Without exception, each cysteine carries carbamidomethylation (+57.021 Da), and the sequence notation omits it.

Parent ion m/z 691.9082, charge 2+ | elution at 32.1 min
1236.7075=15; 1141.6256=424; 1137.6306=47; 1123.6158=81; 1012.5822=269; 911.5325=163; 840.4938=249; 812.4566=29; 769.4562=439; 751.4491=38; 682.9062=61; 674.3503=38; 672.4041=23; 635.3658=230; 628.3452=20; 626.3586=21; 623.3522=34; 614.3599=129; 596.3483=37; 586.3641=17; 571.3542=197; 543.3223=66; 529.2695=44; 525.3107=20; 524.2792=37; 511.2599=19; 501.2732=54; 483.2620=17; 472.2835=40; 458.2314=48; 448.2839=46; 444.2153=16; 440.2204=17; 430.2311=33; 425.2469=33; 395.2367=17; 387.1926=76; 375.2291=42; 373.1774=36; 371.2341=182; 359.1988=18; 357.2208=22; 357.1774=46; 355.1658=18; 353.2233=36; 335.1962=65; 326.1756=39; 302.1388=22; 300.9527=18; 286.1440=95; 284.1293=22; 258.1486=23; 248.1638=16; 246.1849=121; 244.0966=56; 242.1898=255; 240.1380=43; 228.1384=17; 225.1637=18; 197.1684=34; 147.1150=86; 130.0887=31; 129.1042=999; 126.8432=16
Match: IKETAAPTPVEVK
Confidence: 99%
Lower-ranked matches: n/a
Modified residues: none
Chemical formula: C62H107N15O20
Calculated monoisotopic mass: 1381.7817 Da
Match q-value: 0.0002
Taxon: Carnobacterium divergens
Precursor neutral mass: 1381.802 Da
Order not fixed by the main ion series: P9-V10
Fragment ions: 129.10 -> y1-H2O; 769.46 -> y7; 1141.63 -> y11; 1012.58 -> y10; 242.19 -> b2; 840.49 -> y8; 635.37 -> y12²⁺; 571.35 -> y5; 371.23 -> b3; 911.53 -> y9; 614.36 -> b6; 246.18 -> y2; 147.12 -> y1; 1123.62 -> y11-H2O; 543.32 -> b5; 682.91 -> precursor-H2O²⁺; 1137.63 -> b11; 240.14 -> internal-AAP; 375.23 -> y3; 472.28 -> b4; 326.18 -> internal-PVE; 751.45 -> y7-H2O; 596.35 -> b6-H2O; 524.28 -> internal-PTPVE; 353.22 -> b3-H2O; 373.18 -> internal-ETAA; 623.35 -> internal-PTPVEV; 425.25 -> internal-PVEV; 130.09 -> y1-NH3; 812.46 -> b8; 258.15 -> internal-KE; 672.40 -> y6; 302.14 -> internal-ETA; 284.13 -> internal-ETA-H2O; 357.22 -> y3-H2O; 626.36 -> y12-H2O²⁺; 525.31 -> b5-H2O; 225.16 -> b2-NH3; 359.20 -> internal-KET; 586.36 -> a6; 395.24 -> internal-PTPV; 1236.71 -> b12

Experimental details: Experimental condition: material: bacterial cells; medium: meat simulation medium; time: exponential growth phase. Proteins were cut into peptides with trypsin. Setup: Q Exactive HF-X, HCD.